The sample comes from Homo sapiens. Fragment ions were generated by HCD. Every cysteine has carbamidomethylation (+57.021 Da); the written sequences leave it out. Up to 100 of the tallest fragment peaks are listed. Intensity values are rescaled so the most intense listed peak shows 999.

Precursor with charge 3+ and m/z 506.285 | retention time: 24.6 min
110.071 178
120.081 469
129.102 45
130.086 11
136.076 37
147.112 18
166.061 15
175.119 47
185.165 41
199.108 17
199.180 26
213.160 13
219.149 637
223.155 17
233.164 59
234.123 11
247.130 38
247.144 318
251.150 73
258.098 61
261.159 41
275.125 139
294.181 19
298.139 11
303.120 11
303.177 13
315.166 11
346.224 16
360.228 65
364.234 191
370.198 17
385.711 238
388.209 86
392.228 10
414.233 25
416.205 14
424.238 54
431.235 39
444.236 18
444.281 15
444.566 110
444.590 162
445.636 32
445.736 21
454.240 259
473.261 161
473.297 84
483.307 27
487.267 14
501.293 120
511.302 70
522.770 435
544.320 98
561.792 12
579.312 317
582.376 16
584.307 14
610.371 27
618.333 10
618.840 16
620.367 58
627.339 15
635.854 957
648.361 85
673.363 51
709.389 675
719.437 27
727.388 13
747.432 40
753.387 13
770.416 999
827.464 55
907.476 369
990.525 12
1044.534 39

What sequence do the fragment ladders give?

The precursor at m/z 506.285 with charge 3+ has a neutral mass of 1515.833 Da.

The y ladder begins at 19.018 (water plus a proton) and is read from the C-terminus:
y1 175.119: +156.101 = R
y2 303.177: +128.058 = Q
y3 431.235: +128.058 = Q
y4 544.320: +113.085 = L/I
y5 673.363: +129.043 = E
y6 770.416: +97.053 = P
y7 907.476: +137.060 = H
y8 1044.534: +137.058 = H
Between the last y ion and the whole peptide (MH+): 472.31 = a gap of unknown composition

b ladder as read from the N-terminus, with a proton (1.007) as the base:
b2 247.144: +246.137 = possibly F + V
b3 360.228: +113.084 = L/I
b5 610.371: +250.143 = possibly H + L/I
b6 747.432: +137.061 = H

From b 360.228, y 1044.534 and the neutral mass: 113.09 = L/I

Sequence with mass gaps: <246.137>LLHHPELQQR. Mass does not tell L from I, so L stands for either.

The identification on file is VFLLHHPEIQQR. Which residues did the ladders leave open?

246.137: VF, 246.137 by calculation
Calculated mass 1515.831 Da; observed 1515.833 Da.

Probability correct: 0.99
Identified fragments:
y1	175.119
y2	303.177
y3	431.235
y4	544.320
y5	673.363
y6	770.416
y6++	385.711
y7	907.476
y7++	454.240
y8	1044.534
y8++	522.770
y9++	579.312
y10++	635.854
y10+++	424.238
y11++	709.389
y11+++	473.261
b2	247.144
b3	360.228
b5	610.371
b6	747.432
b8++	487.267
y6-NH3	753.387
y10-NH3++	627.339
a2	219.149
a5	582.376
a6	719.437
int LH-CO	223.155
int FL-CO	233.164
int HH-CO	247.130
int LH	251.150
int FL	261.159
int HH	275.125
int LLH	364.234
int LHH	388.209
int LLHH	501.293
int FLLH	511.302
imm. H	110.071
imm. F	120.081